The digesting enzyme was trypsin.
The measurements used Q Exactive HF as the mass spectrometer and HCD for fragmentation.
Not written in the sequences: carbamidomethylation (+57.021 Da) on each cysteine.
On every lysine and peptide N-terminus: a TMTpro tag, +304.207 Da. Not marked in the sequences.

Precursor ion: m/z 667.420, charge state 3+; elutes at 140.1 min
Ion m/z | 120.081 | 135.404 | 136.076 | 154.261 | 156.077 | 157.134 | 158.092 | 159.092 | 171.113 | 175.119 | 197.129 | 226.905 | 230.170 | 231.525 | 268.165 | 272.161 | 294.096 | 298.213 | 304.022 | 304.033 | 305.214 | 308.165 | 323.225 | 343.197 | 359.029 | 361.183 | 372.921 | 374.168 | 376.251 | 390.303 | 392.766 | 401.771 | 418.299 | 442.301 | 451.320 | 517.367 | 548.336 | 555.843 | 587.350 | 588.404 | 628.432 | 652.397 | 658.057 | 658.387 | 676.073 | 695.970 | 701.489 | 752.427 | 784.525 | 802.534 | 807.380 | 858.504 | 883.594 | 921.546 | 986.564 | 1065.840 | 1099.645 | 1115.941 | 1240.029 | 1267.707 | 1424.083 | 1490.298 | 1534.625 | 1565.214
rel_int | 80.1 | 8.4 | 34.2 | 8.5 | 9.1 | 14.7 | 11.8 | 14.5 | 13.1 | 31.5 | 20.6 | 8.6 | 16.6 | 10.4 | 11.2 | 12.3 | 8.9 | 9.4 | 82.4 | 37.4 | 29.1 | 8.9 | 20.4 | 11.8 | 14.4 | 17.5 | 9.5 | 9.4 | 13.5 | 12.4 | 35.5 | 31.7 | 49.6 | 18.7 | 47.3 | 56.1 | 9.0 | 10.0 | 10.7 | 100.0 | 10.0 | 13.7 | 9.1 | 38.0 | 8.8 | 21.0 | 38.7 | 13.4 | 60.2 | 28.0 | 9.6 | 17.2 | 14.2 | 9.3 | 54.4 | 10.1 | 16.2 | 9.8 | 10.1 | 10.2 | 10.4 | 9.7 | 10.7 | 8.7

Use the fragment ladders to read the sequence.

Precursor: m/z 667.420; charge: 3+; neutral mass: 1999.238 Da.

The y ladder begins at 19.018 (water plus a proton) and is read from the C-terminus:
y1 175.119: +156.101 = R
y? 361.183: +186.064 = possibly W, or A + D, or E + G
y? 587.350: +226.167 = a mass that would fit L/I + L/I
y? 658.387: +71.037 = A
y? 858.504: +200.117 = possibly L/I + S, or T + V
y? 986.564: +128.060 = possibly Q, or A + G
y? 1099.645: +113.081 = L/I
What remains between the final y ion and the whole peptide (MH+)? 900.60 = a stretch of undetermined residues

Beginning at a proton (1.007), read the b ions from the N-terminus:
b1 418.299: +417.292 = L/I with the terminal +304.21
b2 517.367: +99.068 = V
b3 588.404: +71.037 = A
b4 701.489: +113.085 = L/I
b5 802.534: +101.045 = T

Between the cleavages of b 802.534 and y 1099.645, by the precursor mass: 99.07 = V

The steps fix LVALTVL(128.060 Da)(200.117 Da)A(226.167 Da)(186.064 Da)R, where a mass stands for residues that they leave open. Any L could be I.

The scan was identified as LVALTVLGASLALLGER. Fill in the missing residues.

128.060 = GA (calculated 128.059)
200.117 = SL (calculated 200.116)
226.167 = LL (calculated 226.168)
186.064 = GE (calculated 186.064)
The peptide's calculated mass is 1999.237 Da.

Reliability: very strong
Interpreted peaks: 158.092 y1-NH3; 175.119 y1; 272.161 int(ASL); 298.213 int(LAL); 305.214 whole tag; 343.197 int(ASLA); 361.183 y3; 390.303 a1; 418.299 b1; 517.367 b2; 587.350 y5; 588.404 b3; 658.387 y6; 701.489 b4; 784.525 b5-H2O; 802.534 b5; 858.504 y8; 883.594 b6-H2O; 986.564 y10; 1099.645 y11